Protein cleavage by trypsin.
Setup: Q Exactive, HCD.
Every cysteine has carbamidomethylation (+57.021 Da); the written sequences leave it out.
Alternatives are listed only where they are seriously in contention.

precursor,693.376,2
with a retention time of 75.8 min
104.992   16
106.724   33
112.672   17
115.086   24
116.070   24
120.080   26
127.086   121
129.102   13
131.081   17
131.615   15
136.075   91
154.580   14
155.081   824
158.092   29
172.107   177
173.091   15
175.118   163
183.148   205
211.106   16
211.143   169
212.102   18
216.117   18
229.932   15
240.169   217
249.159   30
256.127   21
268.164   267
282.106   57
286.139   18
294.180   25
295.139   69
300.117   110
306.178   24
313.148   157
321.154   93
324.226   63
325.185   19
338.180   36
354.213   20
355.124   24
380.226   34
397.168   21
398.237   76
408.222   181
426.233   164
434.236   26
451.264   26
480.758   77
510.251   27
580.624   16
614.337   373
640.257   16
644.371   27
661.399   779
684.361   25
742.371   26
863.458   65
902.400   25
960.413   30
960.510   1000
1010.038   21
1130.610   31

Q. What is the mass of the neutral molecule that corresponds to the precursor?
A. 1384.737 Da; that is (m/z − 1.00728) times 2.

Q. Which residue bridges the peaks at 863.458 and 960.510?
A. For a gap of 97.052, the match is proline (P), with residue mass 97.053.

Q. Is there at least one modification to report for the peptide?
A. No, none to report.

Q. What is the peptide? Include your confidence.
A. GTPGIPSDPILYR (prob. 99%)

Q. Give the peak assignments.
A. 127.09 (internal PG-CO) | 131.08 (a2) | 136.08 (Imm-Y) | 155.08 (internal PG) | 158.09 (y1-NH3) | 175.12 (y1) | 183.15 (internal IP-CO) | 211.14 (internal IP) | 256.13 (b3) | 268.16 (internal PGI) | 282.11 (internal PSD-H2O) | 295.14 (b4-H2O) | 300.12 (internal PSD) | 313.15 (b4) | 321.15 (y2-NH3) | 324.23 (internal PIL) | 338.18 (y2) | 397.17 (internal PSDP) | 398.24 (a5) | 408.22 (b5-H2O) | 426.23 (b5) | 434.24 (y3-NH3) | 451.26 (y3) | 480.76 (y8(2+)) | 510.25 (internal PSDPI) | 614.34 (y11(2+)) | 644.37 (y5-NH3) | 661.40 (y5) | 684.36 (precursor-H2O(2+)) | 863.46 (y7) | 960.51 (y8) | 1130.61 (y10)

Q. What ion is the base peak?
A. m/z 960.510 represents y8, namely the last 8 residues (PSDPILYR), charge 1+.

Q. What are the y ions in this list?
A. y1, y2, y3, y5, y7, y8, y10 and y11.